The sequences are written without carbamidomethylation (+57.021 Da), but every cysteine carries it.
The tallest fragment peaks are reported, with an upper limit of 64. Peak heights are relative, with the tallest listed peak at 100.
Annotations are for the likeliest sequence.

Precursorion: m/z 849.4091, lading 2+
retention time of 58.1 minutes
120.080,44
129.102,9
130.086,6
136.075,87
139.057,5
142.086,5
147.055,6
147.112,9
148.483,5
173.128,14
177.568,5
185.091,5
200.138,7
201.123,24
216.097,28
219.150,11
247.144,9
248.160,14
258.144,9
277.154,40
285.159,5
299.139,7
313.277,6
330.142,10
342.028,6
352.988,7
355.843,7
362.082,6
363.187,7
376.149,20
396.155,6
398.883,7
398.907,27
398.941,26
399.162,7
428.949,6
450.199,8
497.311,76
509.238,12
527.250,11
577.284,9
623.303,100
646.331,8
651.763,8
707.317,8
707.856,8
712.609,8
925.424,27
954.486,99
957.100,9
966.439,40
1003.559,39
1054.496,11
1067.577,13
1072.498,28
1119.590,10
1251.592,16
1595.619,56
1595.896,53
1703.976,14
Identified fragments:
y(1) +K 147.112
y(2) +T 248.160
y(3) +D 363.187
y(5) +PY 623.303
y(8) +SSQ 925.424
y(9) +F 1072.498
b(2) +LY 277.154
b(4) +YS 527.250
y(1)-H2O 129.102
y(1)-NH3 130.086
y(10)-H2O^2 577.284
b(4)-H2O 509.238
internal PYD 376.149
internal FSSQ 450.199
immonium F 120.080
immonium Y 136.075
Best candidate: LYYSVFSSQPYDTK (confidence 0.99)
PTMs: none
Monoisotopic mass: 1696.7985 Da
Precursor mass error: +3.1 ppm
Cleavages seen: 8 of 13
Observed mass: 1696.804 Da
Stretches of unproven order: L1-Y2, Y3-S4, S7-Q9, P10-Y11

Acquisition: Biological source: Schistosoma mansoni. The proteins were cleaved with trypsin. Measurements were performed with Q Exactive HF as the instrument.